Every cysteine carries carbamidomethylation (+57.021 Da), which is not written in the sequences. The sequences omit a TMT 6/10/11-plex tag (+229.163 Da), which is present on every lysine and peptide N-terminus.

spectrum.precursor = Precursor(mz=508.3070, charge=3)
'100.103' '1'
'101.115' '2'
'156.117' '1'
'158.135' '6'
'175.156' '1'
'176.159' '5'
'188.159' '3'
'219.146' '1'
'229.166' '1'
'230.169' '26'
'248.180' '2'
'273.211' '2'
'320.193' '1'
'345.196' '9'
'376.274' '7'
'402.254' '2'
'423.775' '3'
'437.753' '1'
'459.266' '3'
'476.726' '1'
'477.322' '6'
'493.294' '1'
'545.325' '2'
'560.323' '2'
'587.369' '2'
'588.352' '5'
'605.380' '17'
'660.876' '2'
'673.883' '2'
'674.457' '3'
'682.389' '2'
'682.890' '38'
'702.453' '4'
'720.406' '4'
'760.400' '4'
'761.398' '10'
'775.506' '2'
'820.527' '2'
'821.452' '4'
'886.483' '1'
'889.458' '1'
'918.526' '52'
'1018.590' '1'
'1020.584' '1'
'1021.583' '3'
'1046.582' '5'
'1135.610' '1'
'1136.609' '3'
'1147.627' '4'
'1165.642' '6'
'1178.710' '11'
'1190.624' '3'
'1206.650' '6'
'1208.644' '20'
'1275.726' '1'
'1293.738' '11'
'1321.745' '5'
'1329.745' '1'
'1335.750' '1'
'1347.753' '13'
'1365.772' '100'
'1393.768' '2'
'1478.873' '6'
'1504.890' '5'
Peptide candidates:
  DKTDQTK (0.99)
Calculated monoisotopic mass: 1521.8971 Da
Error: +1.4 ppm
Cleavages seen: 6 of 6
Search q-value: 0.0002
Protein: glutamyl aminopeptidase (NEMVEDRAFT_v1g207110, A7S5H5)
Taxon: Nematostella vectensis
Neutral mass: 1521.899 Da
Annotated peaks:
- 376.274: y1
- 477.322: y2
- 605.380: y3
- 720.406: y4
- 821.452: y5
- 1178.710: y6
- 345.196: b1
- 702.453: b2
- 402.254: b3^2+
- 918.526: b4
- 1046.582: b5
- 1147.627: b6
- 587.369: y3-H2O
- 588.352: y3-NH3
- 674.457: a2
- 775.506: a3
- 1018.590: a5
- 230.169: tag ion

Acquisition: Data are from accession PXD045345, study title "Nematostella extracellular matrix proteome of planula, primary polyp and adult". Taxonomy: Nematostella vectensis. Experimental condition: material: decellularized mesoglea (extracellular matrix). Proteins were proteolysed with trypsin. Run on Q Exactive.